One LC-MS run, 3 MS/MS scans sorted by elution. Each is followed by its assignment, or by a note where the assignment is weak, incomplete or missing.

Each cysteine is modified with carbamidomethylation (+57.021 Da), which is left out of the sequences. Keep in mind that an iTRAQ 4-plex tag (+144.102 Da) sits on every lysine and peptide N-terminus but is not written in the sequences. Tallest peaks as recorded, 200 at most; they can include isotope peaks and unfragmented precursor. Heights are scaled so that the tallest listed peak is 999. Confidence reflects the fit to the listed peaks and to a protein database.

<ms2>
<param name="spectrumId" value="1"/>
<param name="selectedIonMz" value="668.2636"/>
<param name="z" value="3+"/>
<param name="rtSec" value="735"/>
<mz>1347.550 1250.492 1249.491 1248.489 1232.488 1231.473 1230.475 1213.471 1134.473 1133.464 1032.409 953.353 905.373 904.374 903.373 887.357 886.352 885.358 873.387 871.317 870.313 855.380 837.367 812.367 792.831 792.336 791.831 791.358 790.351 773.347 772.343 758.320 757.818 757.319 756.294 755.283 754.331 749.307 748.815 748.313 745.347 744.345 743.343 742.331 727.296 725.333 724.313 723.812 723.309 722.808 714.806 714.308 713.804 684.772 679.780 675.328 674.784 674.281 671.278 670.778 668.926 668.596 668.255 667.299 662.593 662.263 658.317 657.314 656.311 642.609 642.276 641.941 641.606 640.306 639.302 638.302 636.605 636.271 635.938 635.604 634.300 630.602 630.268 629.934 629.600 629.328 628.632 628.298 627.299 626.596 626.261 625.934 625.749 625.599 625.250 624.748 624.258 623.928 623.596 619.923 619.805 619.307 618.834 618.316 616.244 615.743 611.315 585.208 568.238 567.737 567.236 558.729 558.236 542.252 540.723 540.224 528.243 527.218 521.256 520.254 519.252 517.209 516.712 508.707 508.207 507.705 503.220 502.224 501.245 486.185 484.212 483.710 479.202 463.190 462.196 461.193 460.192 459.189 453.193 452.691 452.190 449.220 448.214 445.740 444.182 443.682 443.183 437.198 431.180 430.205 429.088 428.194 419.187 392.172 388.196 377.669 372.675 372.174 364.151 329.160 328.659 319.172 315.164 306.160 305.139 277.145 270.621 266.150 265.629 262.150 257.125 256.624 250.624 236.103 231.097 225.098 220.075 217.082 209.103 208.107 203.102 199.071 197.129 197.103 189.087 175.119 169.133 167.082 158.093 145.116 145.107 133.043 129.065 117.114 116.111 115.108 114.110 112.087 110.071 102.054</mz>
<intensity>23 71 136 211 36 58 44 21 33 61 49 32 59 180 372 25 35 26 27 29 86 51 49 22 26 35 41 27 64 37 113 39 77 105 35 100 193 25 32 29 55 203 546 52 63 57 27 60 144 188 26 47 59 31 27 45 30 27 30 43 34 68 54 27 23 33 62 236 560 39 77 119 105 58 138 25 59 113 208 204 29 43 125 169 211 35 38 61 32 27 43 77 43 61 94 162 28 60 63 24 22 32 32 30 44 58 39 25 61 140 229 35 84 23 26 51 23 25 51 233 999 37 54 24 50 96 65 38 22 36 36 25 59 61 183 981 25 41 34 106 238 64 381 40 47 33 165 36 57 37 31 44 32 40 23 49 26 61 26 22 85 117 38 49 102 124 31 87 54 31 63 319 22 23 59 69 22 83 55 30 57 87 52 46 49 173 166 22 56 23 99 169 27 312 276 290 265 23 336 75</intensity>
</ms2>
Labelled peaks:
175.119,y1
262.150,y2
319.172,y3
448.214,y4
519.252,y5
656.311,y6
328.659,y6^2
743.343,y7
372.174,y7^2
903.373,y8
452.190,y8^2
1032.409,y9
516.712,y9^2
1133.464,y10
567.236,y10^2
1248.489,y11
624.748,y11^2
1347.550,y12
674.281,y12^2
722.808,y13^2
305.139,b1
392.172,b2
870.313,b6
158.093,y1-NH3
430.205,y4-H2O
501.245,y5-H2O
502.224,y5-NH3
638.302,y6-H2O
725.333,y7-H2O
885.358,y8-H2O
886.352,y8-NH3
443.183,y8-H2O^2
507.705,y9-H2O^2
1230.475,y11-H2O
1231.473,y11-NH3
615.743,y11-H2O^2
713.804,y13-H2O^2
757.319,y14-H3PO4^2
461.193,b3-H3PO4
772.343,b6-H3PO4
873.387,b7-H3PO4
953.353,b7-H2O
277.145,a1
635.604,prec-H3PO4^3
662.263,prec-H2O^3
169.133,int PV-CO
189.087,int DT-CO
197.103,int SH-CO
197.129,int PV
199.071,int DT-H2O
203.102,int TE-CO
209.103,int HA
217.082,int DT
225.098,int SH
231.097,int TE
102.054,imm. E
110.071,imm. H
112.087,imm. R-NH3
133.043,imm. C(cam)
145.107,whole tag
114.110,reporter
115.108,reporter
116.111,reporter
117.114,reporter
329.160,y6^2 M+1
372.675,y7^2 M+1
443.682,y8-H2O^2 M+1
449.220,y4 M+1
452.691,y8^2 M+1
453.193,y8^2 M+2
462.196,b3-H3PO4 M+1
508.207,y9-H2O^2 M+1
508.707,y9-H2O^2 M+2
517.209,y9^2 M+1
520.254,y5 M+1
521.256,y5 M+2
567.737,y10^2 M+1
568.238,y10^2 M+2
616.244,y11-H2O^2 M+1
625.250,y11^2 M+1
625.749,y11^2 M+2
635.938,prec-H3PO4^3 M+1
636.271,prec-H3PO4^3 M+2
636.605,prec-H3PO4^3 M+3
657.314,y6 M+1
658.317,y6 M+2
662.593,prec-H2O^3 M+1
674.784,y12^2 M+1
714.308,y13-H2O^2 M+1
714.806,y13-H2O^2 M+2
723.309,y13^2 M+1
723.812,y13^2 M+2
724.313,y13^2 M+3
744.345,y7 M+1
745.347,y7 M+2
757.818,y14-H3PO4^2 M+1
758.320,y14-H3PO4^2 M+2
773.347,b6-H3PO4 M+1
871.317,b6 M+1
887.357,y8-NH3 M+1
904.374,y8 M+1
905.373,y8 M+2
1134.473,y10 M+1
1249.491,y11 M+1
1250.492,y11 M+2
Candidate peptides:
- CSS[+79.9663]PVDTECSHAEGSR, probability 0.99
Theoretical neutral mass: 2001.7680 Da
Precursor mass error: +0.5 ppm
Order taken from the database: none

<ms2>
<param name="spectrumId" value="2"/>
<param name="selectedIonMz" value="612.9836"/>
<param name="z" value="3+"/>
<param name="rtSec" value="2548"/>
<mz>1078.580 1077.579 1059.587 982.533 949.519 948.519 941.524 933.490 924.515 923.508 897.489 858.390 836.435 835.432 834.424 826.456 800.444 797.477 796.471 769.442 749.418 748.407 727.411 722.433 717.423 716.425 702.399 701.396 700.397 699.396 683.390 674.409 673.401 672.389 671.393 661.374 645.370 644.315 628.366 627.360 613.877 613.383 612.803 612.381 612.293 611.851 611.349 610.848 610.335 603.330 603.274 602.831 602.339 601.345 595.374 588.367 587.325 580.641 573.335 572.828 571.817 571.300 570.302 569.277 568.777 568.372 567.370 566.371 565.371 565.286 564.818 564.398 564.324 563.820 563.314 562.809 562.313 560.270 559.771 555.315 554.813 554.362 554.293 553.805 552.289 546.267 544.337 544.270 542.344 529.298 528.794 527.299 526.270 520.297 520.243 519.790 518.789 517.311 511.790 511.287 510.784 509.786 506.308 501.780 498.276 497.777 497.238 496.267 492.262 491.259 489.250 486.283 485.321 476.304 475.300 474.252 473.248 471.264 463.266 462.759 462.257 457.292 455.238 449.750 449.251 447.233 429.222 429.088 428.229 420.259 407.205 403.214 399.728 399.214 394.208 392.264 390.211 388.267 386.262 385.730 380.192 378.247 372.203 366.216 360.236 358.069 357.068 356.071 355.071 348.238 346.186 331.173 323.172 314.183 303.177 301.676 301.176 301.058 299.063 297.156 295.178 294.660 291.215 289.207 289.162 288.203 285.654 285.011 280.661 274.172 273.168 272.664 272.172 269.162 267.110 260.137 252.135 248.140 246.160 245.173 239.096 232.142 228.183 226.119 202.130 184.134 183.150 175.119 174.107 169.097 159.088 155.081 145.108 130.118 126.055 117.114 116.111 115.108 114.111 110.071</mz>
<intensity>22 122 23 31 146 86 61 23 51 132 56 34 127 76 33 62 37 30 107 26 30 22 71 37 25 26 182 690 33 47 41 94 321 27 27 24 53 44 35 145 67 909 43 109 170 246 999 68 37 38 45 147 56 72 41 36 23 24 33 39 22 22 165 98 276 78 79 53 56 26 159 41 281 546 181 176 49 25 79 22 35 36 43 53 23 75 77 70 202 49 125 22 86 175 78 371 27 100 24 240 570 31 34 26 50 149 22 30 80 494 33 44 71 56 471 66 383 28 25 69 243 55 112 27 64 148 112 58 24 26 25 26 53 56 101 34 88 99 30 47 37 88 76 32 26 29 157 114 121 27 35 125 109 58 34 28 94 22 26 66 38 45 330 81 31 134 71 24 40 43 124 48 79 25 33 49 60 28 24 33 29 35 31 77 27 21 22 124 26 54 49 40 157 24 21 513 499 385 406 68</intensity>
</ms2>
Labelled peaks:
291.215,y1
378.247,y2
475.300,y3
568.777,y10^2
232.142,b1
289.162,b2
390.211,b3
491.259,b4
701.396,b6
360.236,y2-H2O
457.292,y3-H2O
272.664,y4-H3PO4^2
645.370,y5-H3PO4
941.524,y9-H3PO4
471.264,y9-H3PO4^2
519.790,y10-H3PO4^2
559.771,y10-H2O^2
372.203,b3-H2O
473.248,b4-H2O
570.302,b5-H2O
683.390,b6-H2O
463.266,a4
673.401,a6
226.119,int PGA
252.135,int PPG
297.156,int PGAA
323.172,int PPGA
394.208,int PPGAA
145.108,whole tag
114.111,reporter
115.108,reporter
116.111,reporter
117.114,reporter
474.252,b4-H2O M+1
476.304,y3 M+1
492.262,b4 M+1
560.270,y10-H2O^2 M+1
569.277,y10^2 M+1
571.300,b5-H2O M+1
674.409,a6 M+1
702.399,b6 M+1
Candidate peptides:
- SGTTPLPPGAATS[+79.9663]PSK, probability 0.95
Theoretical neutral mass: 1835.9274 Da
Precursor mass error: +0.9 ppm
Order taken from the database: P5-L6, P7-S13

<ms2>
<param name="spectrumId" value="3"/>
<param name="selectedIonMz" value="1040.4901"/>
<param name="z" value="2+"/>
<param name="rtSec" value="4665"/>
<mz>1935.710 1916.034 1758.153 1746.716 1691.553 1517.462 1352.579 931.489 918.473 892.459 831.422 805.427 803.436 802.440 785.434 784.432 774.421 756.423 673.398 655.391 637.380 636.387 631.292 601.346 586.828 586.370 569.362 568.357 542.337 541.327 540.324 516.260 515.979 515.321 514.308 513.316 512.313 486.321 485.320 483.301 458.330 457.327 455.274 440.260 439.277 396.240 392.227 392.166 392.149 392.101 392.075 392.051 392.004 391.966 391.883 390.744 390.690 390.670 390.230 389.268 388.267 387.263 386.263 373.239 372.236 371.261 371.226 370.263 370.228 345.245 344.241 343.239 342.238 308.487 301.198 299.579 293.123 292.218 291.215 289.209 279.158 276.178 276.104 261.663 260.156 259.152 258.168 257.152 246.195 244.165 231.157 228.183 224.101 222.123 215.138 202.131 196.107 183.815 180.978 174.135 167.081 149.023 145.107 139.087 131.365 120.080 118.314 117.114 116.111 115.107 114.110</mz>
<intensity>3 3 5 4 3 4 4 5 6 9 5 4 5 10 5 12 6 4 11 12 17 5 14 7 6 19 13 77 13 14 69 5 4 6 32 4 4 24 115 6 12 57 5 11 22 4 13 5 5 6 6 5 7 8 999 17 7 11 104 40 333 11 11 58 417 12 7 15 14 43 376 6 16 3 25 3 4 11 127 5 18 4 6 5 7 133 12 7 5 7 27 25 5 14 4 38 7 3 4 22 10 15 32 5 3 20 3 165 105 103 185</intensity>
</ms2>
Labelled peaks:
291.215,y1
388.267,y2
202.131,b1
259.152,b2
372.236,b3
485.320,b4
586.370,b5
673.398,b6
802.440,b7
931.489,b8
568.357,b5-H2O
655.391,b6-H2O
784.432,b7-H2O
174.135,a1
231.157,a2
344.241,a3
457.327,a4
215.138,int LT
120.080,imm. F
114.110,reporter
115.107,reporter
116.111,reporter
117.114,reporter
260.156,b2 M+1
292.218,y1 M+1
345.245,a3 M+1
373.239,b3 M+1
389.268,y2 M+1
458.330,a4 M+1
486.321,b4 M+1
569.362,b5-H2O M+1
785.434,b7-H2O M+1
Candidate peptides:
- GGLLTSEEDSGFSTS[+79.9663]PK, probability 0.45
- GGLLTSEEDS[+79.9663]GFSTSPK, probability 0.20
- GGLLTSEEDSGFS[+79.9663]TSPK, probability 0.15
- GGLLTSEEDSGFST[+79.9663]SPK, probability 0.10
The peaks do not settle the modification site.

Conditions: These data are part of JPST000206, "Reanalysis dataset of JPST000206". The sample analysed here came from Homo sapiens. Recorded for this sample: strain: HCT116; material: cells; extract: IMAC phosphopeptide enrichment; itraq mix: metastatic clone (116, 117) and non-metastatic parent clone (114, 115). Proteolysis: trypsin. Source instrument: LTQ Orbitrap Velos.